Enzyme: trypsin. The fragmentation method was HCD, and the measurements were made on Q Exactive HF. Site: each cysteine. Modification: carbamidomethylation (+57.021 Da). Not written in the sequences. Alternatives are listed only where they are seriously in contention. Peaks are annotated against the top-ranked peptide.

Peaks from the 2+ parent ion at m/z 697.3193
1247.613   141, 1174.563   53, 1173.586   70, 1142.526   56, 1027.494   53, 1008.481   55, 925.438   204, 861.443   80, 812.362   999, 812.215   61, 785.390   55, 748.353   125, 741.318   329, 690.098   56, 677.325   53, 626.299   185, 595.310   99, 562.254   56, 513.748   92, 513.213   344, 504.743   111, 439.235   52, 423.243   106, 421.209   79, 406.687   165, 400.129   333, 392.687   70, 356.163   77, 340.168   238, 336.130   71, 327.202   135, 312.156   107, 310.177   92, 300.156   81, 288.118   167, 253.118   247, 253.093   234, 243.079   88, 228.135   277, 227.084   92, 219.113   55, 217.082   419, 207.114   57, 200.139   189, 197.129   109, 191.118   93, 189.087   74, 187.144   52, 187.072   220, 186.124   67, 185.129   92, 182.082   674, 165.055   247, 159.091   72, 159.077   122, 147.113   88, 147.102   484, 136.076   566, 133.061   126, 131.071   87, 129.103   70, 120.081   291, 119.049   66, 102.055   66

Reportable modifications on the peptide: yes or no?
Yes. Modification entry: oxidation on M3.

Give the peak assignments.
y1 +Y = 182.082 | y2 +A = 253.118 | b2 +DH = 253.093 | b3 +M[Oxidation] = 400.129 | b4 +I = 513.213 | b5 +L = 626.299 | b6 +D = 741.318 | b7 +A = 812.362 | b7 2+ = 406.687 | b8 +L = 925.438 | b9 2+ +T = 513.748 | b3-CH4SO = 336.130 | b6-CH4SO = 677.325 | b8-CH4SO = 861.443 | b9-H2O = 1008.481 | b9-H2O 2+ = 504.743 | b10-H2O 2+ = 562.254 | int. DA-CO = 159.077 | int. AL = 185.129 | int. DA = 187.072 | int. TD-CO = 189.087 | int. TD = 217.082 | int. TDA = 288.118 | int. LDA = 300.156 | immonium Y = 136.076

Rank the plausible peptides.
1) DHM[Oxidation]ILDALTDAY: secure

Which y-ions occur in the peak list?
y1 and y2.

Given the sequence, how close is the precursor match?
Theory gives m/z 697.3188; the error is then +0.7 ppm.

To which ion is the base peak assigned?
The signal at m/z 812.362 is annotated b7: the first 7 residues (DHMILDA), charge 1+.